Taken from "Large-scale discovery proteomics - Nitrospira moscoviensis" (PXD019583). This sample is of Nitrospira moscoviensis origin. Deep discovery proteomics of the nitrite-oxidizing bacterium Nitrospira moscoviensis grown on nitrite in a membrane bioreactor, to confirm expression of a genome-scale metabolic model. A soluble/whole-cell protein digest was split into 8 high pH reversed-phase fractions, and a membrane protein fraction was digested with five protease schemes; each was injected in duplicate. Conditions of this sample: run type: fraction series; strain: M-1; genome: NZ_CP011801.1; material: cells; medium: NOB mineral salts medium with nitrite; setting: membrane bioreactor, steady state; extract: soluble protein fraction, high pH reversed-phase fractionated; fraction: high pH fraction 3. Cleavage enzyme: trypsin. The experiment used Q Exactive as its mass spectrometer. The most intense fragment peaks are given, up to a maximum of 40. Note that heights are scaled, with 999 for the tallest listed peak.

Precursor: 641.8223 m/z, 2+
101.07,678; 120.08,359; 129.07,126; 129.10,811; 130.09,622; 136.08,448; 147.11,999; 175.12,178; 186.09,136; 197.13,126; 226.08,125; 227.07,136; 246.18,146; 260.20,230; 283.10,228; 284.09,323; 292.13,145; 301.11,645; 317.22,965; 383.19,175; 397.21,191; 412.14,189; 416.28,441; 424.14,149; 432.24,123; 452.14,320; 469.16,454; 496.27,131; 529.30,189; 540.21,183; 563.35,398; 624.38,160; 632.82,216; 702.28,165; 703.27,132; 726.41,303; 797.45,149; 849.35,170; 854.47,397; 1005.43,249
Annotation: 147.11: y1, 260.20: y2, 317.22: y3, 416.28: y4, 563.35: y5, 726.41: y6, 797.45: y7, 854.47: y8, 301.11: b3, 129.10: y1-H2O, 130.09: y1-NH3, 226.08: b2-H2O, 227.07: b2-NH3, 283.10: b3-H2O, 284.09: b3-NH3, 412.14: b4-NH3, 469.16: b5-NH3, 540.21: b6-NH3, 702.28: b7-H2O, 849.35: b8-H2O, 1005.43: b10-H2O, 101.07: a1, 632.82: parent-H2O++, 129.07: internal GA, 186.09: internal GQ, 292.13: internal GAY, 120.08: Imm-F, 136.08: Imm-Y
Top candidate: QN[+0.9840]GQGAYFVGLK - 99%
Formula: C58H87N15O18; Mass error: -4.1 ppm; Explained intensity: 84%; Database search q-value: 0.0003; Protein match: PilZ domain-containing protein (NITMOv2_3417, A0A0K2GG24); Location: 100-111; Species: Nitrospira moscoviensis; Order not shown by the fragments: Q1-G3